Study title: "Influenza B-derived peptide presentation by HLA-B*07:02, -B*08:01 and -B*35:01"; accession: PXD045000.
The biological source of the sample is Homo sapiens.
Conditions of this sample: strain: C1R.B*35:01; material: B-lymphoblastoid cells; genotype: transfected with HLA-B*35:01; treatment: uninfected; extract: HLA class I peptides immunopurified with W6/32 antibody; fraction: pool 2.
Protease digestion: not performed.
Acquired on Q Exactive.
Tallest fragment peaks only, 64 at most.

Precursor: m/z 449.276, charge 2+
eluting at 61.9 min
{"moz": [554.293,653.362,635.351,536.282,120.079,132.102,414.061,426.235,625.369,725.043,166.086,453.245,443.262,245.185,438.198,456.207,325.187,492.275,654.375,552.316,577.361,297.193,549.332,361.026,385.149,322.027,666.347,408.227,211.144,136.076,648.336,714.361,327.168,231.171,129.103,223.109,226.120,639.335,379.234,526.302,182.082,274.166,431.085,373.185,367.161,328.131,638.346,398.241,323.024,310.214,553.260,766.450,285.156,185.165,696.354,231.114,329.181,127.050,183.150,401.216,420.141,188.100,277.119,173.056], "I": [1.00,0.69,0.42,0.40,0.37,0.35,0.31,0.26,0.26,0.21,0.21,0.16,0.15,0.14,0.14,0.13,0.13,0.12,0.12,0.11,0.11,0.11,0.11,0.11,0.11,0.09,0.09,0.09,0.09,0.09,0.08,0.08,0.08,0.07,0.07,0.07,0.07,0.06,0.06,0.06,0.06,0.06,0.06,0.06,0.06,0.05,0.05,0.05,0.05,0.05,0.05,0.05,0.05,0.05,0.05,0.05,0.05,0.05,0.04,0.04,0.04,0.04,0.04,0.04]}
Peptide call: LPNTQVLL
Confidence in the match: fairly high
PTMs: none
Formula: C41H72N10O12
Cleavages seen: 6 of 7
Order not fixed by the main ion series: L1-P2
Peaks accounted for: 554.29: b5; 653.36: b6; 635.35: b6-H2O; 536.28: b5-H2O; 132.10: y1; 426.24: b4; 625.37: a6; 245.19: y2; 325.19: b3; 297.19: a3; 408.23: b4-H2O; 211.14: b2; 526.30: a5; 398.24: a4; 766.45: b7; 329.18: internal TQV; 183.15: a2